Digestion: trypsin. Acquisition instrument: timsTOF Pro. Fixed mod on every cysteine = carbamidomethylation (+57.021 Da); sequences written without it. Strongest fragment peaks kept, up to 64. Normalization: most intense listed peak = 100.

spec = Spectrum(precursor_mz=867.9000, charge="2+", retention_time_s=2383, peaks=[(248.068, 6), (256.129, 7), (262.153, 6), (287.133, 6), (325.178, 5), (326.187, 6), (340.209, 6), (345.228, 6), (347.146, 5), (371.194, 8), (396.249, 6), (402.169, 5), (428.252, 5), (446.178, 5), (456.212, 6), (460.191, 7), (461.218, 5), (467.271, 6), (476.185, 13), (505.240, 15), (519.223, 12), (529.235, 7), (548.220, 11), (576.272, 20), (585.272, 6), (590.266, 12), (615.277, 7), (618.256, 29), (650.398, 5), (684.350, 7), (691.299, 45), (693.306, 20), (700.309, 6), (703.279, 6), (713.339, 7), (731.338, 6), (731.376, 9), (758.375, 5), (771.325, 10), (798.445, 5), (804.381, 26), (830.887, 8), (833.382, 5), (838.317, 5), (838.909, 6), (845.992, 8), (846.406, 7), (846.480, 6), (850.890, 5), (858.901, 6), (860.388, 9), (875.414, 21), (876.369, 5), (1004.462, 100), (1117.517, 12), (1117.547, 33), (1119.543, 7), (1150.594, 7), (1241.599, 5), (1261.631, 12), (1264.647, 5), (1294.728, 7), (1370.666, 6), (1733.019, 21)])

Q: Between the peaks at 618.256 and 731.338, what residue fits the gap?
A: The difference is 113.082, which corresponds to leucine or isoleucine (L/I), residue mass 113.084.

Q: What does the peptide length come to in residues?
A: Residues: 17.

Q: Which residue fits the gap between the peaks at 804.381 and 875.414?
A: The step is 71.033; alanine (A) has residue mass 71.037 and matches it.

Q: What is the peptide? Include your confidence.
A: SCVEAALEALDAGADSR, 0.99

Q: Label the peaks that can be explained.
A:
b2: 248.068
y2: 262.153
internal-VEAA: 371.194
b4: 476.185
y5: 505.240
y6: 576.272
b6: 618.256
y7: 691.299
b7-H2O: 713.339
b7: 731.338
y8: 804.381
precursor-H2O++: 858.901
b8: 860.388
y9: 875.414
y10: 1004.462
y11: 1117.547
y13-H2O: 1241.599
y14-H2O: 1370.666

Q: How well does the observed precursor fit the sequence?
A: Using the theoretical m/z of 867.9018, one obtains an error of -2.1 ppm.